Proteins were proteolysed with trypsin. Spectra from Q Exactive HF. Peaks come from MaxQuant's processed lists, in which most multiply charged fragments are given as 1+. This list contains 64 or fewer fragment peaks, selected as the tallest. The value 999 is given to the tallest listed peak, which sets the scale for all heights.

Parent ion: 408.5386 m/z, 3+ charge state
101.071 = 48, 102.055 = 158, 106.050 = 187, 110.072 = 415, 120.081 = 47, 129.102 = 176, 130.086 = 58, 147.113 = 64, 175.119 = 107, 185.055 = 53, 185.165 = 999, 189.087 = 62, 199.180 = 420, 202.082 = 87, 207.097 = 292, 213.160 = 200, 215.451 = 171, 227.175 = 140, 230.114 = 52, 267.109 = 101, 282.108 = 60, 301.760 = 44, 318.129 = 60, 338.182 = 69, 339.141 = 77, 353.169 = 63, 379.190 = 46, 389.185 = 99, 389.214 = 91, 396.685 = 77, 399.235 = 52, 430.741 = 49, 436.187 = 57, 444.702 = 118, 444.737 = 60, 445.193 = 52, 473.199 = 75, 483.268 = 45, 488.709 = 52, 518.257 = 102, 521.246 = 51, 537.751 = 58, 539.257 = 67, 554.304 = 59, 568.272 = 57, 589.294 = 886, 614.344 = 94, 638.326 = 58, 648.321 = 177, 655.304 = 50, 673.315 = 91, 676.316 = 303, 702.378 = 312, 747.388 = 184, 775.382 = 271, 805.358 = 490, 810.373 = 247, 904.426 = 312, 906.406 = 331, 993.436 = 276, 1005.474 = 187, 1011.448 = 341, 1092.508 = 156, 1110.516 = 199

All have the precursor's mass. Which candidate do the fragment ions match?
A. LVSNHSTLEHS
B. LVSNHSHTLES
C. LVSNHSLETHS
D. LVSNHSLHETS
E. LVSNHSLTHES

Answer D: LVSNHSLHETS.

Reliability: confident, 99%
Interpreted peaks: {"imm. E": 102.055, "y1": 106.050, "imm. H": 110.072, "a2": 185.165, "y2-H2O": 189.087, "int SN": 202.082, "y2": 207.097, "b2": 213.160, "int HE": 267.109, "y3-H2O": 318.129, "int HSL": 338.182, "int SNH": 339.141, "y7-H2O++": 396.685, "b8++": 444.737, "y4": 473.199, "y5-H2O": 568.272, "b6": 638.326, "y6-H2O": 655.304, "y6": 673.315, "y7": 810.373, "y8-H2O": 906.406, "y9-H2O": 993.436, "y9": 1011.448, "y10-H2O": 1092.508, "y10": 1110.516}